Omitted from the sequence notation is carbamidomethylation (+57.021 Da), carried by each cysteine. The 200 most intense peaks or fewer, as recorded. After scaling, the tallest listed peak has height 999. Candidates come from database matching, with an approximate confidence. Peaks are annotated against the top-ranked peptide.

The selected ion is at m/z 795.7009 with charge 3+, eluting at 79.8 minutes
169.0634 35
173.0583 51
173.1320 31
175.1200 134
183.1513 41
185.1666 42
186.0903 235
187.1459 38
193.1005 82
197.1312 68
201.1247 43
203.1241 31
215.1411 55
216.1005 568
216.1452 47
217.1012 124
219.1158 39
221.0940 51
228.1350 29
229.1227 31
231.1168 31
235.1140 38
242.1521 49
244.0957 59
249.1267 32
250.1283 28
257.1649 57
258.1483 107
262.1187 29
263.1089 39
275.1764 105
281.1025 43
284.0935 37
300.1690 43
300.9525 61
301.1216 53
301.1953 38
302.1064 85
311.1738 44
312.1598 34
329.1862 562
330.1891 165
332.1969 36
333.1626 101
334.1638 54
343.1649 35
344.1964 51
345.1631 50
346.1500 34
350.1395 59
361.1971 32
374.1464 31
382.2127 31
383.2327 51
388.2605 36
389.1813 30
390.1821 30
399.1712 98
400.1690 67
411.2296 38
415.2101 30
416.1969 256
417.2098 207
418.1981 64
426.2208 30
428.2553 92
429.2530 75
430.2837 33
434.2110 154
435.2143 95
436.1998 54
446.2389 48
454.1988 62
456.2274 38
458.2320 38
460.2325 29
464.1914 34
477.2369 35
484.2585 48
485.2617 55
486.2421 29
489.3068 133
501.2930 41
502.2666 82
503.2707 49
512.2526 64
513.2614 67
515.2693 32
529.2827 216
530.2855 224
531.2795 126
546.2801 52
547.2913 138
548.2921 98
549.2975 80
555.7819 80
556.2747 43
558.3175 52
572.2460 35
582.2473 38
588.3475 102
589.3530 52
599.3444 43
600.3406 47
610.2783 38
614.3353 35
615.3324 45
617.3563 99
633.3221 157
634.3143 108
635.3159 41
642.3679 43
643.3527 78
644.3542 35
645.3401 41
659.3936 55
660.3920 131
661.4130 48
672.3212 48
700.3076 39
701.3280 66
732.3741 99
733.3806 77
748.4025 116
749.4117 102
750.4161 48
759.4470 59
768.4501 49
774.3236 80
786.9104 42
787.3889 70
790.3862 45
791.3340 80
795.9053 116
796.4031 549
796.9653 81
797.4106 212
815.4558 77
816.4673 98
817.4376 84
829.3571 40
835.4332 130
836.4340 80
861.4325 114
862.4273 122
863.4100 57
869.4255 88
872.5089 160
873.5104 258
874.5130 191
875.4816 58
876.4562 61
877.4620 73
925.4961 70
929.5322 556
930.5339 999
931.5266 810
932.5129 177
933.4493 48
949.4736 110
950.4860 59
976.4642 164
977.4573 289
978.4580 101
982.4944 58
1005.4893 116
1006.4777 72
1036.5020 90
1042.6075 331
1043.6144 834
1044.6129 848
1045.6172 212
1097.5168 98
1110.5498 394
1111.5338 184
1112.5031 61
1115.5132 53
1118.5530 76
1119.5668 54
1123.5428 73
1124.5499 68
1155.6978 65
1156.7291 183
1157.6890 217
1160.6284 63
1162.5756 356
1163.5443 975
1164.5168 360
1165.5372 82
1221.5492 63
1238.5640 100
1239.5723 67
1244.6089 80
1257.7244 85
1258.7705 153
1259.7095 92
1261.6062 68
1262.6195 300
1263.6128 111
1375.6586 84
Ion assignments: 173.0583 -> b2; 258.1483 -> y2-NH3; 275.1764 -> y2; 388.2605 -> y3; 489.3068 -> y4; 599.3444 -> y5-H2O; 600.3406 -> y5-NH3; 617.3563 -> y5; 748.4025 -> y6; 749.4117 -> y6 isotope; 750.4161 -> y6 2nd isotope; 791.3340 -> b7; 817.4376 -> y7-H2O; 835.4332 -> y7; 836.4340 -> y7 isotope; 949.4736 -> y8; 976.4642 -> y18-NH3++; 1036.5020 -> y9; 1123.5428 -> y10; 1124.5499 -> y10 isotope; 1221.5492 -> y11-NH3; 1238.5640 -> y11; 1239.5723 -> y11 isotope
Ranked matches:
* DGEDFNLGDALDSSNSMQTIQK - 90%
PTMs: none
Chemical formula: C97H153N27O41S
Calculated mass: 2384.0438 Da
Precursor error: +15.5 ppm
Intensity explained: 9%
Cleavages seen: 12 of 21
Organism: Homo sapiens
Observed mass: 2384.081 Da
Order not shown by the fragments: D1-G2, E3-L7, G8-L11, Q21-K22

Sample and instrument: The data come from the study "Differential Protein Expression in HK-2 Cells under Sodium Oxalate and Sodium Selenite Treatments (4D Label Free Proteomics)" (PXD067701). organism=Homo sapiens. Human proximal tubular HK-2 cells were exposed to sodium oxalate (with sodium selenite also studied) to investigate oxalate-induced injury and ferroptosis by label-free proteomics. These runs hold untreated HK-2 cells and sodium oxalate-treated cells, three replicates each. Sample conditions: strain: HK-2; material: cells. Protease: trypsin. Instrument: Q Exactive; fragmentation: HCD.